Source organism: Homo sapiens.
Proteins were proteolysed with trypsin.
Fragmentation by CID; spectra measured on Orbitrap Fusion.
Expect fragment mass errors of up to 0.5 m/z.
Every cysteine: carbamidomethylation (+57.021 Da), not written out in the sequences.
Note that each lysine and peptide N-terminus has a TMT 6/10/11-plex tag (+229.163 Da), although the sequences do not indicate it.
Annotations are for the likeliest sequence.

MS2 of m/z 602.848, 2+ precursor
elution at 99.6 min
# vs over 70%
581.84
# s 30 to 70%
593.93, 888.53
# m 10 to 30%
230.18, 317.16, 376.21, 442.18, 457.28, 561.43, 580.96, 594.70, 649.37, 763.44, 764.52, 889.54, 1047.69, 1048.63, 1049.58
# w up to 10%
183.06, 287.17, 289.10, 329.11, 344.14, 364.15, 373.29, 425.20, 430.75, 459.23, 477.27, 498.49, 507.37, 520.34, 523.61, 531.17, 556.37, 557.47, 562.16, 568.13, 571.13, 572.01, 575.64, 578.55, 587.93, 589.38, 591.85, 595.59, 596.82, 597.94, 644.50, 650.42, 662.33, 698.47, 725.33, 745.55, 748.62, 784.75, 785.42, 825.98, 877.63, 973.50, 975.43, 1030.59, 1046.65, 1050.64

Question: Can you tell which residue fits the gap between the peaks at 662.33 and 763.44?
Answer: A difference of 101.11 is observed; it matches threonine (T), residue mass 101.05.

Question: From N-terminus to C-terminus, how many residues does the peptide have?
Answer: Number of residues: 9.

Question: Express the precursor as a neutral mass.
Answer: Neutral mass: 1203.681 Da; formula: (m/z − 1.00728) × 2.

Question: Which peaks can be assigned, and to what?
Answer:
y8: 888.53
prec-H2O++: 593.93
b1: 317.16
y8 iso1: 889.54
b5: 763.44
b3: 561.43
y4: 442.18
b5 iso1: 764.52
a1: 289.10
b7: 973.50
b4: 662.33
y4-NH3: 425.20
b8: 1030.59

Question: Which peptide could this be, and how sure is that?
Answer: SPFTTPIGR, confident

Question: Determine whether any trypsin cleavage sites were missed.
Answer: No, none.

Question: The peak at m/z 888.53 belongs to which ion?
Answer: Ion: y8. m/z: 888.53. Corresponds to the last 8 residues (PFTTPIGR), charge 1+.